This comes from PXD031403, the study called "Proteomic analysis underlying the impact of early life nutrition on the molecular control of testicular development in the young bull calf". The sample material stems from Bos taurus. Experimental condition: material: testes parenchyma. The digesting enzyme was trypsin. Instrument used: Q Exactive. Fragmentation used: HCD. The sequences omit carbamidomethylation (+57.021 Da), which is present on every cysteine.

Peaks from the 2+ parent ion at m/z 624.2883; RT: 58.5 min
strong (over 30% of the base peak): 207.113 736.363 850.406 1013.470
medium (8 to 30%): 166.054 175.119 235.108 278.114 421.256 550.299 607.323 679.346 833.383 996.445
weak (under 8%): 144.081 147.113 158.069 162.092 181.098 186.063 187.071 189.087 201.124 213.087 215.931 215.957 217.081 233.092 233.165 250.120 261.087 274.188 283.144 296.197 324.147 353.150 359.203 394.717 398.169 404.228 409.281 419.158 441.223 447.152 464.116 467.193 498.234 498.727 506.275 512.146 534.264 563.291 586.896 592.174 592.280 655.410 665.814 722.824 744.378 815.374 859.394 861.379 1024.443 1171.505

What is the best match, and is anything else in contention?
SFYNGEEFVR (high, 99%)

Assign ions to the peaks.
  175.119 y(1)
  274.188 y(2)
  421.256 y(3)
  550.299 y(4)
  679.346 y(5)
  736.363 y(6)
  850.406 y(7)
  1013.470 y(8)
  235.108 b(2)
  398.169 b(3)
  404.228 y(3)-NH3
  833.383 y(7)-NH3
  996.445 y(8)-NH3
  498.234 y(8)-H2O(2+)
  498.727 y(8)-NH3(2+)
  207.113 a(2)
  187.071 int(GE)
  250.120 int(YN-CO)
  278.114 int(YN)